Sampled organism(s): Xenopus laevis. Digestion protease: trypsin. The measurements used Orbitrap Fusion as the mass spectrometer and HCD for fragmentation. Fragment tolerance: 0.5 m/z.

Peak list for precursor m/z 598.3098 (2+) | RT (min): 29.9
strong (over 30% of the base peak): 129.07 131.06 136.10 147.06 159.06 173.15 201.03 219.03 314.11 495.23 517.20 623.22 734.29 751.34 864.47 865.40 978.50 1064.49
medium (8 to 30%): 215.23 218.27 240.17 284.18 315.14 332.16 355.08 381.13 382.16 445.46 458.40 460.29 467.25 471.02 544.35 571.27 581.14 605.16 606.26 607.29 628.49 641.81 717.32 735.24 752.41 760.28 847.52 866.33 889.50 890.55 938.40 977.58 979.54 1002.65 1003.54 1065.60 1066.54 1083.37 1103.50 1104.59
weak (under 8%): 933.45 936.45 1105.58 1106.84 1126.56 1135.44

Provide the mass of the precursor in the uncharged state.
The m/z less the proton mass (1.00728), all multiplied by 2, is 1194.605 Da.

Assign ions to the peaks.
129.07 = y1-H2O, 136.10 = imm(Y), 147.06 = y1, 201.03 = b2-H2O, 218.27 = y2, 219.03 = b2, 314.11 = b3-H2O, 332.16 = b3, 381.13 = y3, 495.23 = y4, 606.26 = y5-NH3, 623.22 = y5, 751.34 = y6, 752.41 = y6 13C, 864.47 = y7, 865.40 = y7 13C, 977.58 = y8, 978.50 = b8, 979.54 = b8 13C, 1064.49 = y9, 1065.60 = y9 13C

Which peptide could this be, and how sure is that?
{"MSIIQQNYAK": "99%"}

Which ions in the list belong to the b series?
b2, b3 and b8.

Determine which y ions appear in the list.
y1, y2, y3, y4, y5, y6, y7, y8 and y9.

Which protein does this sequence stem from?
V-type proton ATPase subunit G (atp6v1g1.L, A0A8J1LJB7), residues 107 to 116 (other genes whose proteins hold it: 2).

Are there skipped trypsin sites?
No missed cleavages.